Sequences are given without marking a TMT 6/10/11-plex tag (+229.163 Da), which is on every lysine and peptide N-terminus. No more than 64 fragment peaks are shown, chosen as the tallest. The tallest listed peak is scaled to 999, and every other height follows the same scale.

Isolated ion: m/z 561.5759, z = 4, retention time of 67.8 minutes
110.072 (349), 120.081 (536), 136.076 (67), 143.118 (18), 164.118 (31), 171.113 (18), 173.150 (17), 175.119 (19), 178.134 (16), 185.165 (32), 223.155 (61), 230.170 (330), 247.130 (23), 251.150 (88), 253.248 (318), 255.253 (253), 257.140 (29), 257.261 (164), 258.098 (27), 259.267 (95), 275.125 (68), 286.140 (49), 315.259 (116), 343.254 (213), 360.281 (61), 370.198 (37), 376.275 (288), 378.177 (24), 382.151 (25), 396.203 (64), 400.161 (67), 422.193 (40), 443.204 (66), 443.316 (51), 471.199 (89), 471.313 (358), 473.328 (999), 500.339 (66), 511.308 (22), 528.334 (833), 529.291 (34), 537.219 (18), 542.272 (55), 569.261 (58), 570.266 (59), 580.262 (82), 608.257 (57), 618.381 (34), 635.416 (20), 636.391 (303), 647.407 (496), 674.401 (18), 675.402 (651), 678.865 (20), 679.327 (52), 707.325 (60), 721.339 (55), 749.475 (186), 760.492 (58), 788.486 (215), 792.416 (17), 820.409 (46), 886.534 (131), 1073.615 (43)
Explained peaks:
m/z 110.072: immonium H
m/z 120.081: immonium F
m/z 136.076: immonium Y
m/z 143.118: internal-VA-CO
m/z 171.113: internal-VA
m/z 223.155: internal-HL-CO
m/z 230.170: intact tag
m/z 247.130: internal-HH-CO
m/z 251.150: internal-HL
m/z 275.125: internal-HH
m/z 286.140: internal-VAD
m/z 315.259: a1
m/z 343.254: b1
m/z 376.275: y1
m/z 400.161: internal-DFH
m/z 422.193: internal-FHH
m/z 443.316: a2
m/z 471.199: internal-ADFH
m/z 471.313: b2
m/z 473.328: y2
m/z 500.339: a3
m/z 511.308: b3-NH3
m/z 528.334: b3
m/z 537.219: internal-DFHH
m/z 618.381: y3-H2O
m/z 636.391: y3
m/z 647.407: a4
m/z 675.402: b4
m/z 678.865: y9++
m/z 749.475: y4
m/z 760.492: a5
m/z 788.486: b5
m/z 886.534: y5
m/z 1073.615: b8
Putative peptide: IQGFIVADFHHLYPK (prob. 99%)
Calculated mass: 2242.2668 Da | Mass error: +3.4 ppm | Share of listed intensity explained: 79% | From protein: Enoyl reductase (ER) domain-containing protein (KIW84_046206, A0A9D4XLA9) | Residues: 280-294 | Neutral mass: 2242.274 Da | Residues the ladder does not order: A7-D8, F9-H10

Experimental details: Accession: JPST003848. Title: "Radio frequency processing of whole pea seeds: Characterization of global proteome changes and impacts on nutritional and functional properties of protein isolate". The sample was sourced from Lathyrus oleraceus subsp. oleraceus. The sample: material: seed protein isolate. The protease used was trypsin. Spectrometer: Q Exactive.